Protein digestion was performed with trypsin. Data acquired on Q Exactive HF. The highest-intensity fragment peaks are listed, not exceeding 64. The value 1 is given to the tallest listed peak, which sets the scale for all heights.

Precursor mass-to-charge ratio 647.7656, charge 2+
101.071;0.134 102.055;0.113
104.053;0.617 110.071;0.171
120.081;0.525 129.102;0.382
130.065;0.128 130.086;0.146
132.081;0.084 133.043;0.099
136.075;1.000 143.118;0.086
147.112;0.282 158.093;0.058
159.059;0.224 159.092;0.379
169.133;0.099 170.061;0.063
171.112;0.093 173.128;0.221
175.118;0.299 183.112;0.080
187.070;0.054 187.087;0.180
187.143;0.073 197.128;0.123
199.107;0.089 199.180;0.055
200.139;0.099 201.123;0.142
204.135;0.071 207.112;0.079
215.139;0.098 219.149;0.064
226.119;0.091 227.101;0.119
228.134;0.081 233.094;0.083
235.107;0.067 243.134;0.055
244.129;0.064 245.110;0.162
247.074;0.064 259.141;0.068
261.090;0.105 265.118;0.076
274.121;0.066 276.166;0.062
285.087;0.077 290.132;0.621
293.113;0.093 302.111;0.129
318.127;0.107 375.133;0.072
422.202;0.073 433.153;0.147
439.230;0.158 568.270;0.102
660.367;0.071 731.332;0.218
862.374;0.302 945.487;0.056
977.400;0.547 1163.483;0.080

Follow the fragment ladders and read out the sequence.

The neutral mass of the precursor (m/z 647.7656, 2+) is 1293.517 Da.

y series read C-terminus first; origin at water plus a proton (19.018):
y1 175.118: +156.100 = R
y2 276.166: +101.048 = T
y3 439.230: +163.064 = Y
y4 568.270: +129.040 = E
y5 731.332: +163.062 = Y
y6 862.374: +131.042 = M
y7 977.400: +115.026 = D
y8 1163.483: +186.083 = W
From the final y ion to the full peptide (MH+): 131.04 = M

With a proton (1.007) as the starting point, the b ladder from the N-terminus reads:
b2 318.127: +317.120 = a gap that could be M + W
b3 433.153: +115.026 = D

The peptide comes out as MWDMYEYTR, calculated mass 1293.516 Da.

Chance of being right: 0.99
Fragment assignments:
y1 175.118
y2 276.166
y3 439.230
y4 568.270
y5 731.332
y6 862.374
y7 977.400
y8 1163.483
b2 318.127
b3 433.153
y1-NH3 158.093
y2-NH3 259.141
y3-NH3 422.202
a2 290.132
DM internal 247.074
YT internal 265.118
YE internal 293.113
WD internal 302.111
Imm-E 102.055
Imm-M 104.053
Imm-Y 136.075
Imm-W 159.092